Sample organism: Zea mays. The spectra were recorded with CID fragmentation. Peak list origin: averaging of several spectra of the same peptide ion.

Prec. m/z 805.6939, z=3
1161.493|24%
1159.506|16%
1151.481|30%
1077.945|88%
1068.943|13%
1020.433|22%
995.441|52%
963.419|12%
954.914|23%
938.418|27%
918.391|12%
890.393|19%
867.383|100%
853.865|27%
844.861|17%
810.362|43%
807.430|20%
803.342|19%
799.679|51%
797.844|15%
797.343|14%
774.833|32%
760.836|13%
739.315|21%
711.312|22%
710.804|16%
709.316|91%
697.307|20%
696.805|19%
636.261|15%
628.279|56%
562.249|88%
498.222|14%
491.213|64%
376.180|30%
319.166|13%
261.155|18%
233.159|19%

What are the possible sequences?
IFDMESVHGGSPYGAGTFAGDGSR
Estimated probability: 99%

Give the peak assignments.
319.166 -> y3; 491.213 -> y5; 562.249 -> y6; 709.316 -> y7; 810.362 -> y8; 867.383 -> y9; 938.418 -> y10; 995.441 -> y11; 498.222 -> y11++; 628.279 -> y13++; 797.343 -> y17++; 890.393 -> y19++; 954.914 -> y20++; 1020.433 -> y21++; 1077.945 -> y22++; 1151.481 -> y23++; 261.155 -> b2; 376.180 -> b3; 636.261 -> b5; 710.804 -> b13++; 739.315 -> b14++; 774.833 -> b15++; 803.342 -> b16++; 853.865 -> b17++; 1068.943 -> y22-H2O++; 844.861 -> b17-H2O++; 918.391 -> b18-H2O++; 233.159 -> a2; 799.679 -> precursor-H2O+++; 711.312 -> b13++ 13C; 797.844 -> y17++ 13C

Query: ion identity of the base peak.
m/z 867.383 is identified as y9, representing the last 9 residues (GTFAGDGSR), charge 1+.